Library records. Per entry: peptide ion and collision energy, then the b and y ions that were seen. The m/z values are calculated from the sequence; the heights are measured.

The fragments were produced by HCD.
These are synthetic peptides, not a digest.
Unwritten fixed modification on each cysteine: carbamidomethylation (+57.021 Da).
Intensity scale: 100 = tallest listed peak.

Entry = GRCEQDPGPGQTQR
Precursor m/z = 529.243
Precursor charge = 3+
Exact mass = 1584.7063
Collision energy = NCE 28
peak_mz	Abundance	Annotation
214.130	2.8	b2
343.683	76.7	y6++
372.193	3.3	y7++
373.648	14.6	b6++
374.160	5.3	b3
404.225	9.3	y3
420.720	100.0	y8++
422.174	8.2	b7++
450.685	26.7	b8++
478.233	6.0	y9++
503.203	6.2	b4
532.284	5.5	y4
589.305	13.2	y5
631.262	10.9	b5
686.358	54.1	y6
743.379	20.6	y7
746.289	66.9	b6
840.432	26.5	y8
900.363	31.5	b8

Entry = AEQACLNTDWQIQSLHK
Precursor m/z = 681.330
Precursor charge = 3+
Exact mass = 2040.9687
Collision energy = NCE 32
peak_mz	Abundance	Annotation
147.113	23.3	y1
201.087	93.8	b2
284.172	64.5	y2
329.146	67.1	b3
363.219	4.5	y6++
397.256	14.1	y3
400.183	21.6	b4
484.288	62.1	y4
520.288	14.0	y8++
560.213	10.1	b5
577.801	5.9	y9++
612.346	73.3	y5
628.325	15.6	y10++
673.297	9.1	b6
685.347	30.6	y11++
725.430	100.0	y6
741.889	27.6	y12++
787.340	4.9	b7
821.904	23.7	y13++
853.489	53.7	y7
857.422	22.5	y14++
921.452	4.7	y15++
1003.415	6.6	b9
1039.568	56.1	y8
1154.595	31.5	y9
1255.643	29.4	y10
1369.686	25.4	y11
1482.770	8.5	y12

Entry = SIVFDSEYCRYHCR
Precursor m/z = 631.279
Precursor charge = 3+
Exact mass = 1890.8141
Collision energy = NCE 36
peak_mz	Abundance	Annotation
175.119	22.9	y1
201.123	50.3	b2
335.150	10.6	y2
472.209	5.2	y3
557.737	20.4	y7++
635.272	14.2	y4
665.774	96.1	y9++
723.288	43.3	y10++
796.822	100.0	y11++
846.356	89.7	y12++

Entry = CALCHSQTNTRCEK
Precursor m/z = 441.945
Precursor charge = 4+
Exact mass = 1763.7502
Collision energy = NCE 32
peak_mz	Abundance	Annotation
147.113	21.9	y1
232.075	20.9	b2
345.159	14.4	b3
420.863	44.3	y10+++
436.186	10.4	y3
454.716	23.1	y7++
474.207	100.0	y11+++
511.901	40.4	y12+++
518.746	15.0	y8++
535.580	36.6	y13+++
562.262	93.3	y9++
630.791	95.0	y10++
693.335	13.1	y5
710.806	57.3	y11++
807.378	18.3	y6
908.425	36.0	y7
1036.484	10.2	y8
1123.516	18.1	y9

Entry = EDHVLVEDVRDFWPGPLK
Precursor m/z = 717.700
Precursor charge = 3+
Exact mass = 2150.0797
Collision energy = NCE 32
peak_mz	Abundance	Annotation
147.113	25.7	y1
260.197	3.8	y2
357.250	13.2	y3
382.136	40.1	b3
414.271	4.1	y4
481.204	19.4	b4
511.324	22.4	y5
594.288	15.5	b5
607.838	100.0	y10++
665.351	3.8	y11++
693.357	10.0	b6
729.872	3.6	y12++
779.407	21.2	y13++
835.949	42.7	y14++
885.483	22.3	y15++
937.426	10.9	b8
954.012	2.6	y16++

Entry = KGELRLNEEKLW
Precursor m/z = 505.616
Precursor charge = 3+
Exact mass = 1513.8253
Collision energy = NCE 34
peak_mz	Abundance	Annotation
186.124	3.3	b2
205.097	100.0	y1
292.679	1.4	b5++
315.166	3.7	b3
318.181	41.5	y2
349.221	1.2	b6++
406.243	2.6	b7++
428.250	9.7	b4
446.276	6.2	y3
470.764	8.7	b8++
535.285	32.3	b9++
544.298	5.0	y8++
575.319	3.5	y4
584.352	2.2	b5
599.333	60.9	b10++
600.840	15.4	y9++
655.875	44.8	b11++
665.362	13.7	y10++
693.872	60.9	y11++
697.436	1.7	b6
811.478	3.5	b7
818.404	1.0	y6
940.521	6.8	b8
1069.564	60.5	b9
1087.589	3.0	y8
1197.659	2.8	b10
1200.674	1.7	y9